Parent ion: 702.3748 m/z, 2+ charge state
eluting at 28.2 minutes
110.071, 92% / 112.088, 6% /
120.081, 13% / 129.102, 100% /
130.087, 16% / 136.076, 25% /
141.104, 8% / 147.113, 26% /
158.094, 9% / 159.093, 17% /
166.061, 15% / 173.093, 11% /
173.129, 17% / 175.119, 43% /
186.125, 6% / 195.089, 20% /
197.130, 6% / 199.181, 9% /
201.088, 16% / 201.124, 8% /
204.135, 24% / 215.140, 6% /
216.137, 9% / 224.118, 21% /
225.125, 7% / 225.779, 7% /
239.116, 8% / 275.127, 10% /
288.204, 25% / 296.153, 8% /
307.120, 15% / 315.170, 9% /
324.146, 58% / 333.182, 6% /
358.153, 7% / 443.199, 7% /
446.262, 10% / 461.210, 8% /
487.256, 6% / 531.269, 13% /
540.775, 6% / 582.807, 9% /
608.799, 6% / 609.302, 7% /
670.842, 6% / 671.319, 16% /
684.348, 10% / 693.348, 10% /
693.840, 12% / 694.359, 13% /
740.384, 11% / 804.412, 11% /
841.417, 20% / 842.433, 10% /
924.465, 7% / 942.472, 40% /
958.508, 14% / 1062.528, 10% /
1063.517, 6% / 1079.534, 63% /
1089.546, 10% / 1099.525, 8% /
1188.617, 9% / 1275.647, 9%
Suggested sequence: KSVGDLTAADLEGK, 90%
PTMs: none
Elemental formula: C59H102N16O23
Monoisotopic mass: 1402.7304 Da
Precursor error: +3.3 ppm
Share of listed intensity explained: 24%
Bonds covered: 9 of 13
Neutral mass: 1402.735 Da
Residues whose order the peaks leave open: G4-D5, T7-D10
Peak annotations:
129.102	y1-H2O
130.087	y1-NH3
147.113	y1
186.125	y2-H2O
204.135	y2
216.137	b2
315.170	y3-H2O
333.182	y3
446.262	y4
487.256	b5
804.412	y8
1089.546	y11
1188.617	y12
1275.647	y13

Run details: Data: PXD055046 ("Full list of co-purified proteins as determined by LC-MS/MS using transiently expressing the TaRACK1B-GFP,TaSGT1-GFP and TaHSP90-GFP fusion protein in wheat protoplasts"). Sample origin: Triticum aestivum. Sample conditions: material: protoplasts; genotype: transient expression of TaSGT1-GFP; treatment: bait TaSGT1-GFP; time: 16 h after transfection; extract: immunoprecipitation eluate. Protease: trypsin. Method used for fragmentation: HCD.